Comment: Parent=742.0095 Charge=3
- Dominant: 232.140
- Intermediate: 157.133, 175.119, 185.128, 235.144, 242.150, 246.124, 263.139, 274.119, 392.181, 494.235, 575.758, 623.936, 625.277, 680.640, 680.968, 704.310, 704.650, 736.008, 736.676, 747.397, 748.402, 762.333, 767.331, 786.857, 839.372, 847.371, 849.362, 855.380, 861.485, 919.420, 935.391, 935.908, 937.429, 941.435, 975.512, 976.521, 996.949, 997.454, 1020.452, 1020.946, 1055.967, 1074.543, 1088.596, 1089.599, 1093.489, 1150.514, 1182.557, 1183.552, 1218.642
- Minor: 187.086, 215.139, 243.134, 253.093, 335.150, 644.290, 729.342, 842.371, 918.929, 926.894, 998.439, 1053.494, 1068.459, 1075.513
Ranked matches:
  IAGLC[Carbamidomethyl]HDLGHGPFSHMFDGR [almost certain, 99%]
Formula: C97H142N30O27S2 | Monoisotopic mass: 2223.0102 Da | Error: -1.6 ppm | Protein match: Deoxynucleoside triphosphate triphosphohydrolase SAMHD1 (SAMHD1, Q9Y3Z3) | Protein's organism: Homo sapiens
Ions assigned: a2 at 157.133 | y1 at 175.119 | b2 at 185.128 | y2 at 232.140 | b3 at 242.150 | y4 at 494.235 | y10^2+ at 575.758 | y5 at 625.277 | y11^2+ at 644.290 | y18^3+ at 680.640 | y18^3+ M+1 at 680.968 | y13^2+ at 729.342 | parent-H2O^3+ at 736.008 | y6 at 762.333 | y14^2+ at 786.857 | y7 at 849.362 | y15^2+ at 855.380 | y16-NH3^2+ at 926.894 | y16^2+ at 935.391 | b18^2+ at 996.949 | b18^2+ M+1 at 997.454 | y18^2+ at 1020.452 | y18^2+ M+1 at 1020.946 | y19^2+ at 1055.967 | y9 at 1093.489 | y10 at 1150.514

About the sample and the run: This sample is of Homo sapiens origin. Tandem mass spectra were obtained by HCD.